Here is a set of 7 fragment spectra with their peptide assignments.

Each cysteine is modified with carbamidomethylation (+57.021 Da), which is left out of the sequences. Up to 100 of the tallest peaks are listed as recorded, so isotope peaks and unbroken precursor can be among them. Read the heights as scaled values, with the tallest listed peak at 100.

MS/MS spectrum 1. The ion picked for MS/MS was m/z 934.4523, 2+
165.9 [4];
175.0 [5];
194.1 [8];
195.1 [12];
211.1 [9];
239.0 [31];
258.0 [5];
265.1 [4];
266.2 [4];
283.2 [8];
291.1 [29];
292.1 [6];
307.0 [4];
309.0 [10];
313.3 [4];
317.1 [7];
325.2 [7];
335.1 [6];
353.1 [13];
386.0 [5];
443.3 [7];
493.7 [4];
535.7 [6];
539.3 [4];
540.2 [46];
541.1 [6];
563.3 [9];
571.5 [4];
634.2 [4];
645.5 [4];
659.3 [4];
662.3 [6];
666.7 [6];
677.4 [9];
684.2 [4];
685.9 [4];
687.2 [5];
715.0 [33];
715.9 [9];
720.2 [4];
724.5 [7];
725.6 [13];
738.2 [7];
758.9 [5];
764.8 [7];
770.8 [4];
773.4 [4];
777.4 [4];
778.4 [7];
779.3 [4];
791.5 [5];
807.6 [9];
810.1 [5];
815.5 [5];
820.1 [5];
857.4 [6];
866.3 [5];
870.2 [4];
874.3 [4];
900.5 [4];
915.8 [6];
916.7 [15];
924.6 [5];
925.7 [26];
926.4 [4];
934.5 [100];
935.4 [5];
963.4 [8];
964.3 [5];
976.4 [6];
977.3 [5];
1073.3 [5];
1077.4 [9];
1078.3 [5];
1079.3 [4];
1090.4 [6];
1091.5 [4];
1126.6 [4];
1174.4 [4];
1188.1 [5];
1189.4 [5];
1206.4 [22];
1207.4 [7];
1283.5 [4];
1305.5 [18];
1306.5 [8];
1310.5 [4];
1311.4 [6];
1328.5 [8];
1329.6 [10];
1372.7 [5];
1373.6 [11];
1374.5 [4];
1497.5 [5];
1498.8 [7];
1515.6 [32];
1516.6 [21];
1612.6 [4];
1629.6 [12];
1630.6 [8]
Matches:
* HTNPIVENGQTHPCQK(+8)	very high, 99%
Observed mass: 1866.890 Da
Stretches of unproven order: H1-T2, P4-I5, G9-Q10, Q15-K16
Assignments:
211.1  a2
239.0  b2
265.1  y2-18
283.2  y2
325.2  a3
335.1  b3-18
353.1  b3
443.3  y3
539.3  y9^2
540.2  y4
541.1  y4 13C
563.3  b5
634.2  a6
659.3  y5-18
662.3  b6
677.4  y5
773.4  b7-18
778.4  y6
779.3  y6 13C
791.5  b7
815.5  y14^2
925.7  precursor-18^2
963.4  y8
964.3  y8 13C
1077.4  y9
1078.3  y9 13C
1090.4  b10
1091.5  b10 13C
1189.4  y10-17
1206.4  y10
1207.4  y10 13C
1305.5  y11
1306.5  y11 13C
1310.5  b12-18
1328.5  b12
1515.6  y13
1516.6  y13 13C
1612.6  y14-17
1629.6  y14
1630.6  y14 13C

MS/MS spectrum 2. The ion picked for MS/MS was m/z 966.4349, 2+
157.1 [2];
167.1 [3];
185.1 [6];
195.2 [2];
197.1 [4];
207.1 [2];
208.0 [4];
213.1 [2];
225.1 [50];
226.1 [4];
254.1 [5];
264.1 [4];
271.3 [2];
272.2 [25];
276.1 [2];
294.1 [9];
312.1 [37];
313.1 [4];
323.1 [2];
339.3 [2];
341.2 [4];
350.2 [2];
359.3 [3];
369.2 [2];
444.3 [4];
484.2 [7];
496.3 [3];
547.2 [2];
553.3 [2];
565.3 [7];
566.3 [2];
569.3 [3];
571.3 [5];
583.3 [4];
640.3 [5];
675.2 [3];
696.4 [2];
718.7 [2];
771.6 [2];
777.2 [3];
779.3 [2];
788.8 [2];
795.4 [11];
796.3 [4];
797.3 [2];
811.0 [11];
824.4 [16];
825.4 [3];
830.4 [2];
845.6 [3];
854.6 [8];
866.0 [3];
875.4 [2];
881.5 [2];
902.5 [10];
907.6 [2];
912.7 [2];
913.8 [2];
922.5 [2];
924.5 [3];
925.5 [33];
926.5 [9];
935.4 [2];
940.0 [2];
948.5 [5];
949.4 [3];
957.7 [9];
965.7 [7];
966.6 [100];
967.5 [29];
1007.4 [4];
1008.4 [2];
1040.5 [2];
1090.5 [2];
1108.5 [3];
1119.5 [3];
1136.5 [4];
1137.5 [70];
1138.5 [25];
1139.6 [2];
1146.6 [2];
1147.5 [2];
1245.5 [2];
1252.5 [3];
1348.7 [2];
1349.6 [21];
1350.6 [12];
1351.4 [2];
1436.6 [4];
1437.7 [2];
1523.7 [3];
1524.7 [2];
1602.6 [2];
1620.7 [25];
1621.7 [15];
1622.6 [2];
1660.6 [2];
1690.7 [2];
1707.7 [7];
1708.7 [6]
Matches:
* SHSPSSPDPDTPSPVGDSR(+10)	very high, 99%
Observed mass: 1930.855 Da
Stretches of unproven order: S1-H2, P12-S13, P14-V15, G16-D17
Assignments:
167.1  y1-18
185.1  y1
197.1  a2
207.1  b2-18
225.1  b2
254.1  y2-18
272.2  y2
294.1  b3-18
312.1  b3
369.2  y3-18
444.3  y4
496.3  b5
565.3  b6-18
566.3  b6-18 13C
569.3  y11^2
583.3  b6
640.3  y6
795.4  b8
796.3  b8 13C
811.0  y16^2
824.4  y8
825.4  y8 13C
854.6  y17^2
925.5  y9
926.5  y9 13C
957.7  precursor-18^2
1007.4  b10
1008.4  b10 13C
1040.5  y10
1090.5  b11-18
1108.5  b11
1119.5  y11-18
1137.5  y11
1138.5  y11 13C
1252.5  y12
1349.6  y13
1350.6  y13 13C
1436.6  y14
1437.7  y14 13C
1523.7  y15
1524.7  y15 13C
1620.7  y16
1621.7  y16 13C
1660.6  b17
1690.7  y17-17
1707.7  y17
1708.7  y17 13C

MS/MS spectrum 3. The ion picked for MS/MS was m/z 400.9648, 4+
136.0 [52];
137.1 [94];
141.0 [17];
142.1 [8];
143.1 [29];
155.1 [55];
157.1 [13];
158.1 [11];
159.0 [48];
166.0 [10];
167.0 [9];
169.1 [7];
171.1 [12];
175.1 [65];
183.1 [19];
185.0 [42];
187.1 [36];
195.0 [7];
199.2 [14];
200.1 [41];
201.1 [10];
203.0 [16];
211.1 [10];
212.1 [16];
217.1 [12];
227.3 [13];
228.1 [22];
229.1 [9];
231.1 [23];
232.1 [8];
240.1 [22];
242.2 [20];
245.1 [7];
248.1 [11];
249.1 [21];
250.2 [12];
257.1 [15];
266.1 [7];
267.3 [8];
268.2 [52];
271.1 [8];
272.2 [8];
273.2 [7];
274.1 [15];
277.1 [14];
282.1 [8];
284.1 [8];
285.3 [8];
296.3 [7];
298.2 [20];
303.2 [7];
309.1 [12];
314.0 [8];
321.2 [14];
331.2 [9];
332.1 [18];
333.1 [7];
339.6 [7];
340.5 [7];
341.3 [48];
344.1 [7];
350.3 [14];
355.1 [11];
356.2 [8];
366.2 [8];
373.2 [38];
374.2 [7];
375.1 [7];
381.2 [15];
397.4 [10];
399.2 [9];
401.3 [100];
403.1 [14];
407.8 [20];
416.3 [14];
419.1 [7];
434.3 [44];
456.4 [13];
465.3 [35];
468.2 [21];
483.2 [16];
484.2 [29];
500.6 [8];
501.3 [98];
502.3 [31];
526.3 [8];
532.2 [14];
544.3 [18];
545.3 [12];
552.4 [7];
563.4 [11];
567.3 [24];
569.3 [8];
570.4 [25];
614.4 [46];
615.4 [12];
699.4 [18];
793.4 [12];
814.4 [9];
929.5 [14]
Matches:
* NLDDTIDDEK(+8)LR(+10)K(+8)	very high, 99%
Observed mass: 1599.830 Da
Stretches of unproven order: N1-L2, D3-I6
Assignments:
137.1  y1-18
155.1  y1
200.1  a2
211.1  b2-17
228.1  b2
303.2  y2-18
321.2  y2
407.8  y6^2
416.3  y3-18
434.3  y3
465.3  y7^2
552.4  y4-18
570.4  y4
699.4  y5
814.4  y6
929.5  y7

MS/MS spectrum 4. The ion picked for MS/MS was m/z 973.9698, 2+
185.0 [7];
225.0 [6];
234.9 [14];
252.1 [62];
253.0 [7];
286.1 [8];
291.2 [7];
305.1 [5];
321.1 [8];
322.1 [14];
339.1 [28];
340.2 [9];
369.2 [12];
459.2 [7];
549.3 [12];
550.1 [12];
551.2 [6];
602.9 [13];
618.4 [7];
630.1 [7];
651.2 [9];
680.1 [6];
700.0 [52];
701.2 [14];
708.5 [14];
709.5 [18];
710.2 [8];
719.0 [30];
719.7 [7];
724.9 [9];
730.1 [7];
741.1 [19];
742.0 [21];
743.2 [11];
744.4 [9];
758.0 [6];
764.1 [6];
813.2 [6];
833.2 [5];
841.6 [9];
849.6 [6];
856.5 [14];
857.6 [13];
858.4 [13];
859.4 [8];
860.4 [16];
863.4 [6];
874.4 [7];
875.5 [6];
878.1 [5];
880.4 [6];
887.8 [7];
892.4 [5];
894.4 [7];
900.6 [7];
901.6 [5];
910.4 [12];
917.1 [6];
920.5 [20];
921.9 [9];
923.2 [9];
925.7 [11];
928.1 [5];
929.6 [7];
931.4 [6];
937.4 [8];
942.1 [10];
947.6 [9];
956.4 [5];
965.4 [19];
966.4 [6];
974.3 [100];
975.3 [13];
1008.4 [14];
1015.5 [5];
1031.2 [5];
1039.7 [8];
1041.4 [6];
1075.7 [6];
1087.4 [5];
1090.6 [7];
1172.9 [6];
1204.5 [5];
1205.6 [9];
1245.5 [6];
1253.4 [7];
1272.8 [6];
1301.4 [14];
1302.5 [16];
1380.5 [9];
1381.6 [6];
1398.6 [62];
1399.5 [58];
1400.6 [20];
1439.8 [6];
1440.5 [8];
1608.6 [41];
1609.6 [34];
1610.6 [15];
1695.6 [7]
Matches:
* NHSPLPPPQTNHEEPSR(+10)	very high, 99%
Observed mass: 1945.925 Da
Stretches of unproven order: P4-L5, P8-E14, P15-S16
Assignments:
185.0  y1
252.1  b2
321.1  b3-18
322.1  b3-17
339.1  b3
369.2  y3
549.3  b5
602.9  y10^2
651.2  y11^2
700.0  y12^2
917.1  y16^2
965.4  precursor-18^2
1204.5  y10
1302.5  b12-18
1398.6  y12
1399.5  y12 13C
1608.6  y14
1609.6  y14 13C

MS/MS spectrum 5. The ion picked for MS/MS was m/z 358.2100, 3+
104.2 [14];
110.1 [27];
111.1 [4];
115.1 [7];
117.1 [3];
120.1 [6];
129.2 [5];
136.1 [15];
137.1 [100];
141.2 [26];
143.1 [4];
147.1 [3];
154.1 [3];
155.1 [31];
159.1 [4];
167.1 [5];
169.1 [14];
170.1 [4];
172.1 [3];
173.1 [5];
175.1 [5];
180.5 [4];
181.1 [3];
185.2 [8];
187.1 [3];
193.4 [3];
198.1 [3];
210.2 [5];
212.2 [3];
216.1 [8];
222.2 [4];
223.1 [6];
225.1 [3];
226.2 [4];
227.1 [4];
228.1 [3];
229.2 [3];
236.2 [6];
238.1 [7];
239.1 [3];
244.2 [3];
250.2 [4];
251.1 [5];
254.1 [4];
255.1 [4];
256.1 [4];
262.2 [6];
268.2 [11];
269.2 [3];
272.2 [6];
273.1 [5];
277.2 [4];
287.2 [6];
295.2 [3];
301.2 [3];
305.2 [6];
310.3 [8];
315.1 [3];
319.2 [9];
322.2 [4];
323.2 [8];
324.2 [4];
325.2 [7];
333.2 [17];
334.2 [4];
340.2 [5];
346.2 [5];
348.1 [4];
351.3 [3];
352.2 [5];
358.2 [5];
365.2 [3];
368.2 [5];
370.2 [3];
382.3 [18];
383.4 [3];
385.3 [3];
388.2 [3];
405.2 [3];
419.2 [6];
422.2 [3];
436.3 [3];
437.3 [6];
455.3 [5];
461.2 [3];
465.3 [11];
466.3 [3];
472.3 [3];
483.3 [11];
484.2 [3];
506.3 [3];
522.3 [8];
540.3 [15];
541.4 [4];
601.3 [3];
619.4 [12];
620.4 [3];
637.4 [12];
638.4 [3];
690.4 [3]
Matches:
* MK(+8)PAPGTGGLK(+8)	very high, 99%
Observed mass: 1071.608 Da
Stretches of unproven order: M1-A4, G9-L10
Assignments:
137.1  y1-18
155.1  y1
268.2  y2 or b2
310.3  y7-18^2
319.2  y7^2
325.2  y3
382.3  y4
383.4  y4 13C
436.3  b4
465.3  y5-18
483.3  y5
484.2  y5 13C
540.3  y6
541.4  y6 13C
619.4  y7-18
620.4  y7-18 13C
637.4  y7
638.4  y7 13C

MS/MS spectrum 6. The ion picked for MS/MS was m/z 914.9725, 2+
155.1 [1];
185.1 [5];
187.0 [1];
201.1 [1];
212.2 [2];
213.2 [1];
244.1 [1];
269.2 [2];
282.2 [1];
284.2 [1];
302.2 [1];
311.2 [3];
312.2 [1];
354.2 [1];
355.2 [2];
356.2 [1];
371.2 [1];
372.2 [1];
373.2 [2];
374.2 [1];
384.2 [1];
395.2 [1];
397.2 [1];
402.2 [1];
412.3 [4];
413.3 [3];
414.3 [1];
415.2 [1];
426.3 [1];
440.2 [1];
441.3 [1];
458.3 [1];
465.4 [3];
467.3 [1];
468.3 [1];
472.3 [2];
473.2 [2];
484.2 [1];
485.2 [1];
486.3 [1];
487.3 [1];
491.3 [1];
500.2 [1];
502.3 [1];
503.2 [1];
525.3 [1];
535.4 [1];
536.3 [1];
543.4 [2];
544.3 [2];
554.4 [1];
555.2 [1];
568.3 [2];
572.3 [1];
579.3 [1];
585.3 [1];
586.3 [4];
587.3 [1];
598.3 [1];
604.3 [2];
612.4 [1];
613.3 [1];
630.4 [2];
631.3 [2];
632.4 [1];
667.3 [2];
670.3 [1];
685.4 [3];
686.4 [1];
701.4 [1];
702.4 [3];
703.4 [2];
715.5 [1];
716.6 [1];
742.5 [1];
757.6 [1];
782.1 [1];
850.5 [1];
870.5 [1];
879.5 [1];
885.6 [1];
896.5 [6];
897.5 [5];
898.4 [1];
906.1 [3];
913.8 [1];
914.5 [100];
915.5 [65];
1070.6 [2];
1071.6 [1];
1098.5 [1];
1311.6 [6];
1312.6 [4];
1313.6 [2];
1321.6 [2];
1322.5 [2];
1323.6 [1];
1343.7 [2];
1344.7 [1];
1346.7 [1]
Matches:
* EGEGLGSEGQGIK(+8)NPVNK(+8)	very high, 99%
Observed mass: 1827.930 Da
Stretches of unproven order: G9-Q10, G11-I12, P15-V16
Assignments:
155.1  y1
187.0  b2
269.2  y2
355.2  b4-18
373.2  b4
458.3  a5
465.4  y4
468.3  b5-18
525.3  b6-18
543.4  b6
579.3  y5
612.4  b7-18
630.4  b7
715.5  y6
757.6  y15^2
850.5  y17^2
885.6  y8
906.1  precursor-18^2
1070.6  y10
1071.6  y10 13C
1343.7  y13
1344.7  y13 13C
1346.7  b14-18

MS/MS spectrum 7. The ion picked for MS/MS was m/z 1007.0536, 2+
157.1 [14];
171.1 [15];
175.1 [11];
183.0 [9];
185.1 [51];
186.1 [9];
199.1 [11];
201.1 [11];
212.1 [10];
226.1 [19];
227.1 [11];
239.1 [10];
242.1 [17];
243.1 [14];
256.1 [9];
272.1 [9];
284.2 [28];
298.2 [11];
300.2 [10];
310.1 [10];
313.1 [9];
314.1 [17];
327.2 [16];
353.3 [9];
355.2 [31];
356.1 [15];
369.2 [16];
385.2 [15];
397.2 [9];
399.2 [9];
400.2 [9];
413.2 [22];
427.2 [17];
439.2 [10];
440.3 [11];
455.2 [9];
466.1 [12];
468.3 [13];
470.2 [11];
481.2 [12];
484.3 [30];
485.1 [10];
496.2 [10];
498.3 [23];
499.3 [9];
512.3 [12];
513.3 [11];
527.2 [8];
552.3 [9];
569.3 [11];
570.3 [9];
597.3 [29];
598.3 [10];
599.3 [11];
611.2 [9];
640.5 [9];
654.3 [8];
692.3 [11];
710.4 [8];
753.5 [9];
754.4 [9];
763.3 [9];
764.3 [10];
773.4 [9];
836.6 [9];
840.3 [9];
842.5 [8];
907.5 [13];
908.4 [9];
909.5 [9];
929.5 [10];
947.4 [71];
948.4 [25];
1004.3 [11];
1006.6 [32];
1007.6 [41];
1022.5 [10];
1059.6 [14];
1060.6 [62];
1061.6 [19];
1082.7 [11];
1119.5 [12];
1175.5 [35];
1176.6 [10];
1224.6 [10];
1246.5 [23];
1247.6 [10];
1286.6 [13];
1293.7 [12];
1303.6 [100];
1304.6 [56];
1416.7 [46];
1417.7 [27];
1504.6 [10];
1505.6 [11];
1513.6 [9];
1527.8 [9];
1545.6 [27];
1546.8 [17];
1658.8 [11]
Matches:
* IAVALEIGADLPSNHVIDR(+10)	very high, 99%
Observed mass: 2012.093 Da
Stretches of unproven order: I1-V3, P12-S13, N14-H15, D18-R19
Assignments:
157.1  a2
185.1  y1 or b2
256.1  a3
284.2  b3
300.2  y2
327.2  a4
355.2  b4
413.2  y3
440.3  a5
468.3  b5
512.3  y4
569.3  a6
597.3  b6
598.3  b6 13C
710.4  b7
763.3  y6
773.4  y14^2
929.5  y8-18
947.4  y8
948.4  y8 13C
1060.6  y9
1061.6  y9 13C
1175.5  y10
1176.6  y10 13C
1246.5  y11
1247.6  y11 13C
1286.6  y12-17
1303.6  y12
1304.6  y12 13C
1416.7  y13
1417.7  y13 13C
1545.6  y14
1546.8  y14 13C
1658.8  y15

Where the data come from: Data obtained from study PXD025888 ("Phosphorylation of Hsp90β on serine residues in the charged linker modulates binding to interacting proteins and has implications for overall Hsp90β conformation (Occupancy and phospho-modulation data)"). Origin (species): Homo sapiens. MS/MS acquired on Orbitrap Fusion. Fragment tolerance: 0.5 m/z.